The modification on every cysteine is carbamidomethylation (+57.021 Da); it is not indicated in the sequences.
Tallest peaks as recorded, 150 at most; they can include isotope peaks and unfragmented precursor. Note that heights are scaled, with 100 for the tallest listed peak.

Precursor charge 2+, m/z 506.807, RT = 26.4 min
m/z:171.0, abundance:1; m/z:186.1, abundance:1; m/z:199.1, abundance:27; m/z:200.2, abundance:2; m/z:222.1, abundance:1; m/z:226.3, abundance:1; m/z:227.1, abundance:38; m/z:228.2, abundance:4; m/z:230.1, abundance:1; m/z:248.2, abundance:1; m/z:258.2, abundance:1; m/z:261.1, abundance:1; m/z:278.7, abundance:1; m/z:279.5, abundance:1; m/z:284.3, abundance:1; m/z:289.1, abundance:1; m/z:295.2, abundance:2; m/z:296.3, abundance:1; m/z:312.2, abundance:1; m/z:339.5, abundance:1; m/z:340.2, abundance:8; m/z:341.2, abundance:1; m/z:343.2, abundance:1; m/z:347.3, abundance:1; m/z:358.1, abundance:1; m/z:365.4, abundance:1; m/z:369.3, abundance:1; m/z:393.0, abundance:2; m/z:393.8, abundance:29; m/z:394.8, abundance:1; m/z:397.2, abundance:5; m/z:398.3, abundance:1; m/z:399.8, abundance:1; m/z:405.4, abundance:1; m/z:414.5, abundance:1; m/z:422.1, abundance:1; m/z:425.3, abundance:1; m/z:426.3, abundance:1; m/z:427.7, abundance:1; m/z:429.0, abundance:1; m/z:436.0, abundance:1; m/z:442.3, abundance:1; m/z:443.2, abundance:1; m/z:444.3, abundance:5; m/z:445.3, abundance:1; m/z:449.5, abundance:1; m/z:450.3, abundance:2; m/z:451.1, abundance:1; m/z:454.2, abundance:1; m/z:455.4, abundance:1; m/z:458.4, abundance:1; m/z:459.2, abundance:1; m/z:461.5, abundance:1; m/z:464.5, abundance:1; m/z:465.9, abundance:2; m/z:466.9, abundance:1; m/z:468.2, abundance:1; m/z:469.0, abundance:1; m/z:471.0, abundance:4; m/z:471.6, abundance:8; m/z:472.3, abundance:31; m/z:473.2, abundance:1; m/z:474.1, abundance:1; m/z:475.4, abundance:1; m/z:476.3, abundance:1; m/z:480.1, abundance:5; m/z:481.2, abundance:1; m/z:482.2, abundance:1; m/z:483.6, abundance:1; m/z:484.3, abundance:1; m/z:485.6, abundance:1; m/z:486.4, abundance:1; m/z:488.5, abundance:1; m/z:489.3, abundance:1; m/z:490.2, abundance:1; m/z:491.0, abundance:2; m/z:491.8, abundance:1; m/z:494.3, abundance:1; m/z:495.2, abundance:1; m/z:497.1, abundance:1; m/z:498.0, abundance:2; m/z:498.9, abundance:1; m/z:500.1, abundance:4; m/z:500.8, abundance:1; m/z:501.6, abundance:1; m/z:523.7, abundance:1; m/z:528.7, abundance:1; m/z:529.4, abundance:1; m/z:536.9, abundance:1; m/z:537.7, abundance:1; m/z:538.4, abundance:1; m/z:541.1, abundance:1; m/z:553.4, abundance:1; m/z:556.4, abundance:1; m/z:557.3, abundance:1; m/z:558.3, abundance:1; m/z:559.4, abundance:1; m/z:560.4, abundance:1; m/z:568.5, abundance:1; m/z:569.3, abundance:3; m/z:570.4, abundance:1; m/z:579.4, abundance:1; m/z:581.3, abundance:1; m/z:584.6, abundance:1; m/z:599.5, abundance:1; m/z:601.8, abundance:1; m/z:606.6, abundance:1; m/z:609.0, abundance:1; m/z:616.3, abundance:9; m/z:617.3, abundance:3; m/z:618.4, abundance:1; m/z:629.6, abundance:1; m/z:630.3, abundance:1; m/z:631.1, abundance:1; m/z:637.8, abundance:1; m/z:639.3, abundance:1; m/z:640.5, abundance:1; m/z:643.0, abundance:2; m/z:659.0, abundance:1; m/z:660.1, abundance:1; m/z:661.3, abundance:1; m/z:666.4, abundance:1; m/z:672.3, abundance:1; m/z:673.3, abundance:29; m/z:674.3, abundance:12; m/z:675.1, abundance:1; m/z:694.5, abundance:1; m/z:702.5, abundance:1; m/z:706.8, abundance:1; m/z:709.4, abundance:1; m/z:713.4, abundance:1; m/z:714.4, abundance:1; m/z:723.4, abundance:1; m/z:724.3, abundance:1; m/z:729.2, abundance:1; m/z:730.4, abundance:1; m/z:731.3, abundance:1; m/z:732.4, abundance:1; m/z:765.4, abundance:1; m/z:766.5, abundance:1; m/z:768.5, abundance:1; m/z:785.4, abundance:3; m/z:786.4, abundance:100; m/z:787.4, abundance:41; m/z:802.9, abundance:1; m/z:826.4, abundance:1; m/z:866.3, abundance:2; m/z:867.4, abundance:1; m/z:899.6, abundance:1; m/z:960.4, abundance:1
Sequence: LIIGGN(+0.98)PVTK
Posterior probability: 99%
Other possibilities: none in contention
Elemental formula: C46H81N11O14; Calculated monoisotopic mass: 1011.5964 Da; Intensity explained: 71%; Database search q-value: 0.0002; Species: Eubacterium limosum; Precursor neutral mass: 1011.599 Da; Order not shown by the fragments: G5-N6, P7-K10
Identified fragments: {"199.1": "a2", "227.1": "b2", "340.2": "b3", "393.8": "y8^2+", "397.2": "b4", "398.3": "b4 M+1", "444.3": "y4", "445.3": "y4 M+1", "498.0": "prec-H2O^2+", "569.3": "b6", "570.4": "b6 M+1", "616.3": "y6", "617.3": "y6 M+1", "673.3": "y7", "674.3": "y7 M+1", "786.4": "y8", "787.4": "y8 M+1"}

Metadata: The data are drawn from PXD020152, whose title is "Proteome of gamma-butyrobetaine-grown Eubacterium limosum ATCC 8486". The sample is from Eubacterium limosum. Recorded for this sample: strain: ATCC 8486; genome: CP019962.1; material: cells; treatment: gamma-butyrobetaine as growth substrate; dose: 50 mM; medium: defined anaerobic low salt medium. The proteins had been digested by trypsin. The mass spectrometer was Orbitrap Fusion. Low-resolution MS/MS; allow 0.5 m/z on fragment masses.